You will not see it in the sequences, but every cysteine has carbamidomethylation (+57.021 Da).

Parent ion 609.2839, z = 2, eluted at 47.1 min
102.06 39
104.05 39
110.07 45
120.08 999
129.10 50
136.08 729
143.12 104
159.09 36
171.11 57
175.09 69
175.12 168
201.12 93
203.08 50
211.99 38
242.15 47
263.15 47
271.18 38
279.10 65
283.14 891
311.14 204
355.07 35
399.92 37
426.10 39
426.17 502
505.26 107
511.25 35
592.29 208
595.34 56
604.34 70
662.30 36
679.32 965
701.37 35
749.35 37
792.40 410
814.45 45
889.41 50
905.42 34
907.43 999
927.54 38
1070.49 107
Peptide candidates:
- FYDISSGCIR, near certain, 99%
Modifications: only the fixed ones
Theoretical neutral mass: 1216.5547 Da
Error: -1.2 ppm
Explained intensity: 85%
Backbone bonds with an ion: 7 of 9
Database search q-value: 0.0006
Assigned peaks: y1+ (175.12) | y4+ (505.26) | y5+ (592.29) | y6+ (679.32) | y7+ (792.40) | y8+ (907.43) | y9+ (1070.49) | b2+ (311.14) | b3+ (426.17) | y2-NH3+ (271.18) | y6-NH3+ (662.30) | a2+ (283.14) | int. IS (201.12) | int. YD (279.10) | imm. F (120.08) | imm. Y (136.08)

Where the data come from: Species in the dataset: Mus musculus and Rattus norvegicus. The protease here was trypsin.